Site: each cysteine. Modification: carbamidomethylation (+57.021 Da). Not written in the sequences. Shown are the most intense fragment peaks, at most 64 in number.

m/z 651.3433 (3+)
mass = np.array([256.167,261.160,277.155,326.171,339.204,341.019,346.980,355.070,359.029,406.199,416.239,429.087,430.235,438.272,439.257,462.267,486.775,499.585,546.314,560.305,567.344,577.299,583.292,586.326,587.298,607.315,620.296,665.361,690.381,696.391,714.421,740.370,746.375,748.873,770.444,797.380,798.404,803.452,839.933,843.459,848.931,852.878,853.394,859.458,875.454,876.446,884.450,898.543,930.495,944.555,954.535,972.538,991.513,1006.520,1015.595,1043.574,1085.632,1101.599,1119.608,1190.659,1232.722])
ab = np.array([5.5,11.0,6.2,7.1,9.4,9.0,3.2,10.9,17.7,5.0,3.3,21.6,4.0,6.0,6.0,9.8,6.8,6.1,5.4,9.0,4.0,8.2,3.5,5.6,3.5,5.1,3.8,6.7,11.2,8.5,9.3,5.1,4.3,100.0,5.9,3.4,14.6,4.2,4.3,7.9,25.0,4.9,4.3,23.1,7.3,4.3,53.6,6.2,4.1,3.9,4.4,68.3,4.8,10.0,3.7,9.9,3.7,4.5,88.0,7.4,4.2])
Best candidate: ALATVPGEVMGTLLDVTSR + a sodium ion in place of a proton (+21.982 Da) (site open)
Conf.: toss-up
Precursor neutral mass: 1951.008 Da
Annotated peaks: 748.873: y14++, 884.450: y17++, 848.931: y16++, 798.404: y15++, 690.381: y6, 462.267: y4, 339.204: b4-H2O, 577.299: y5, 875.454: y17-H2O++, 438.272: b5-H2O, 256.167: b3, 740.370: y14-NH3++, 839.933: y16-H2O++, 803.452: y7

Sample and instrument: The sample was sourced from Myxococcus xanthus. Recorded for this sample: material: cells; treatment: biotin 100 µM and cephalexin 35 µg/ml; time: 4 h; medium: 1% CTT liquid medium; extract: streptavidin enrichment of biotinylated proteins, on-bead tryptic digest. The digesting enzyme was trypsin. MS instrument: Orbitrap Exploris 480 | fragmentation: HCD.